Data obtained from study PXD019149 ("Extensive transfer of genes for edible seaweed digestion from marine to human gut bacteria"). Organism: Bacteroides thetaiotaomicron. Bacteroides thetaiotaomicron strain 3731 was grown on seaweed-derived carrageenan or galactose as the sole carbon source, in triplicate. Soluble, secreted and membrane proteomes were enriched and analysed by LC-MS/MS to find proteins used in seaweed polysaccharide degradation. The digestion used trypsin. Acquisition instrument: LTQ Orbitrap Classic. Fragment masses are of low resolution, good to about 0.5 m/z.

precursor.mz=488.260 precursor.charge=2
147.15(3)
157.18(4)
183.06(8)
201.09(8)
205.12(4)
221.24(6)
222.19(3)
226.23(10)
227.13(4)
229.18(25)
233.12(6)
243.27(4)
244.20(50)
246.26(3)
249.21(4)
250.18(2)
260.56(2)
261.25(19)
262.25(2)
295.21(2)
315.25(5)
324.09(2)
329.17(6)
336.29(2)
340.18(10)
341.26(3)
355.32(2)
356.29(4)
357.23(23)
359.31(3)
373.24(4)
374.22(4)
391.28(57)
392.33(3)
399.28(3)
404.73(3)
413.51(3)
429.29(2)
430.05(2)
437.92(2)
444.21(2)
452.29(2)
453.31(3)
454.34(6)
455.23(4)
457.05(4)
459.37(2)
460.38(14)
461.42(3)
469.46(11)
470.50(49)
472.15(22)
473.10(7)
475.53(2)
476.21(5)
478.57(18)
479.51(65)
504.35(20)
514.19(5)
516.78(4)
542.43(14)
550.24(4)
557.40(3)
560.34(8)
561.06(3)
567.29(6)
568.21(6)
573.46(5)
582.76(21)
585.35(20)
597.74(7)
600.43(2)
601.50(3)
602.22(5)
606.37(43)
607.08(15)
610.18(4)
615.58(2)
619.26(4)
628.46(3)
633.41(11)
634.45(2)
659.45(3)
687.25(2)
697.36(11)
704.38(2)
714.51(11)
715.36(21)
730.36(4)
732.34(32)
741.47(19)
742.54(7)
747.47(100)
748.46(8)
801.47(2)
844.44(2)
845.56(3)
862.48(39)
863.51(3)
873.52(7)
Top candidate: IDNELFPK
Posterior probability: 0.99
Monoisotopic mass: 974.5073 Da | Matched intensity: 51% | Bond coverage: 7 of 7 | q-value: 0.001
Annotation:
ion	m/z
y1	147.15
y2	244.20
y3	391.28
y4	504.35
y5	633.41
y6	747.47
y7	862.48
b2	229.18
b4	472.15
b5	585.35
b6	732.34
y2-H2O	226.23
y3-H2O	373.24
y7-H2O	844.44
b5-H2O	567.29
b6-NH3	715.36
a2	201.09
a3	315.25
prec-H2O(2+)	479.51
y3+i	392.33
b4+i	473.10
y5+i	634.45
y6+i	748.46
y7+i	863.51